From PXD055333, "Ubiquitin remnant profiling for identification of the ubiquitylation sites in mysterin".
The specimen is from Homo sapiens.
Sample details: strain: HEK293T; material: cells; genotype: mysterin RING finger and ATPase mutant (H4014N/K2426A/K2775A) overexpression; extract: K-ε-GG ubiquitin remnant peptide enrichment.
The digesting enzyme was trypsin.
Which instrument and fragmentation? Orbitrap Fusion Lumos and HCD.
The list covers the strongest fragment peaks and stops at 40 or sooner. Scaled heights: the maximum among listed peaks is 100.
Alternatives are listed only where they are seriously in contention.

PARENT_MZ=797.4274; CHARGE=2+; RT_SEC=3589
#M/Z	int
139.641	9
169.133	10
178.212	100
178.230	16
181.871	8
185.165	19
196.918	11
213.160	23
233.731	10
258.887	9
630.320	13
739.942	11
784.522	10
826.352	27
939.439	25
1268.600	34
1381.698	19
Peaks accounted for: y7 = 826.35 | y8 +L = 939.44 | y10 +SK[GG] = 1268.60 | y11 +L = 1381.70 | b2 +LV = 213.16 | a2 = 185.17
Matches:
#1 LVLSK[GG]LYEEGSNK: 90%
Modified residues: a diglycine remnant of ubiquitin on K5
Formula: C70H116N18O24
Theoretical neutral mass: 1592.8410 Da
Precursor error: -0.5 ppm
Explained intensity: 41%
Bond coverage: 4 of 12
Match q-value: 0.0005
From protein: Proteasome subunit alpha type-3 (PSMA3, P25788)
Species: Homo sapiens
Stretches of unproven order: L1-V2, S4-K5, Y7-K13